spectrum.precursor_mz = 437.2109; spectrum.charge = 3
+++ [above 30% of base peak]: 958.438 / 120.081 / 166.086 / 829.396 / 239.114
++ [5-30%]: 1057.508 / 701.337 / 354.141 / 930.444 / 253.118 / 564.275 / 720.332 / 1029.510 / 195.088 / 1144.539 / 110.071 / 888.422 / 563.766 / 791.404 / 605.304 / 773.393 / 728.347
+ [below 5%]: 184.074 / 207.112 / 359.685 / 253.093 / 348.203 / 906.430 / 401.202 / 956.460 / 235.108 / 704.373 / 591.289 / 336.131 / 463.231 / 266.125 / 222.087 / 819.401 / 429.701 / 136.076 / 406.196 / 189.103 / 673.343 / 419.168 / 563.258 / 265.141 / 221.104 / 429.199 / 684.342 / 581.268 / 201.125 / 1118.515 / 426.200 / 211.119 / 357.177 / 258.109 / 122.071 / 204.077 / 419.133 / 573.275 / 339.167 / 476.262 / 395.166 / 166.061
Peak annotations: {"y1 +F": 166.086, "y2 +S": 253.118, "b2 +TH": 239.114, "b3 +D": 354.141, "b5 +PL": 564.275, "b6 +H": 701.337, "b7 +Q": 829.396, "b8 +E": 958.438, "b9 +V": 1057.508, "b10 +S": 1144.539, "y2-H2O": 235.108, "b2-H2O": 221.104, "b3-H2O": 336.131, "b7-H2O^2+": 406.196, "b10-H2O^2+": 563.766, "a2": 211.119, "a6": 673.343, "a8": 930.444, "a9": 1029.510, "internal HD": 253.093, "internal QE": 258.109, "internal HQ": 266.125, "internal QEV-H2O": 339.167, "internal PLH": 348.203, "internal QEV": 357.177, "internal HQE": 395.166, "internal HDPL": 463.231, "internal PLHQ": 476.262, "internal PLHQE": 605.304, "internal PLHQEV": 704.373, "immonium H": 110.071, "immonium F": 120.081}
Sequences that fit:
#1 THDPLHQEVSF, probability 99%
Matched intensity: 80%; Bond coverage: 8 of 10; From protein: E3 ubiquitin-protein ligase RNF38 (RNF38, Q9H0F5); Location: 345-355; Organism: Homo sapiens; Measured neutral mass: 1308.611 Da; Order not shown by the fragments: T1-H2, P4-L5

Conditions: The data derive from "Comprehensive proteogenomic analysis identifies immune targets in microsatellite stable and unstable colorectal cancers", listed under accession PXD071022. Taxon: Homo sapiens. Sample conditions: material: primary tumor tissue (colon); clinical group: colorectal adenocarcinoma; extract: HLA class I peptides (W6/32 immunoprecipitation). These peptides were analyzed without prior protease digestion. The instrument was Orbitrap Ascend.